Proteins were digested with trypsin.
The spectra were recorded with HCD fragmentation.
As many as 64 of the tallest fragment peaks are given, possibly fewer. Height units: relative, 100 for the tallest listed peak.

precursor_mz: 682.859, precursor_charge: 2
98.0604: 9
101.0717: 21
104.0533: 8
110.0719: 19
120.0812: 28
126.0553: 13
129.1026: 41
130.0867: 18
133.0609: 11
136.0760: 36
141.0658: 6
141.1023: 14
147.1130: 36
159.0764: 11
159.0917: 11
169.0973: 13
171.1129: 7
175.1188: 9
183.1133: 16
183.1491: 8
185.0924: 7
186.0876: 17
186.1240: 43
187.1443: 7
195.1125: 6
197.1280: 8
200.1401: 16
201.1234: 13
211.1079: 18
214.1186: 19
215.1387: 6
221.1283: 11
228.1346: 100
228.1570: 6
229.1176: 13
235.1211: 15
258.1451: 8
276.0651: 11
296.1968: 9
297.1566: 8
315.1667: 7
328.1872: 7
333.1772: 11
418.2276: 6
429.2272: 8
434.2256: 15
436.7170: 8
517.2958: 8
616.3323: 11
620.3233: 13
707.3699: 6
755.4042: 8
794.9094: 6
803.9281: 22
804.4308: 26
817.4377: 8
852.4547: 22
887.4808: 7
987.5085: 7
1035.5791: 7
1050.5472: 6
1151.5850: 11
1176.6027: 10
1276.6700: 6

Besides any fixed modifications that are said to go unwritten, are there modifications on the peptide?
No, none to report.

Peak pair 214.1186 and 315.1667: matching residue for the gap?
Observed 101.0481, residue mass 101.0477, matched to threonine (T).

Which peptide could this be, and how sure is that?
NVTYQEIVEAAK
Estimated probability: 99%

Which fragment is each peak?
mz,ion
101.0717,imm. Q
129.1026,y1-H2O
130.0867,y1-NH3
136.0760,imm. Y
147.1130,y1
186.1240,a2
200.1401,y2-H2O
201.1234,y2-NH3
214.1186,b2
297.1566,b3-H2O
315.1667,b3
418.2276,y4
517.2958,y5
887.4808,y8
1050.5472,y9
1151.5850,y10
Probably co-isolated: INIPPPHVTNEVISVTGEK, 3+, precursor 682.04. Ions: b2 228.1346, y3 333.1772, y4 434.2256, y6 620.3233, y11 1176.6027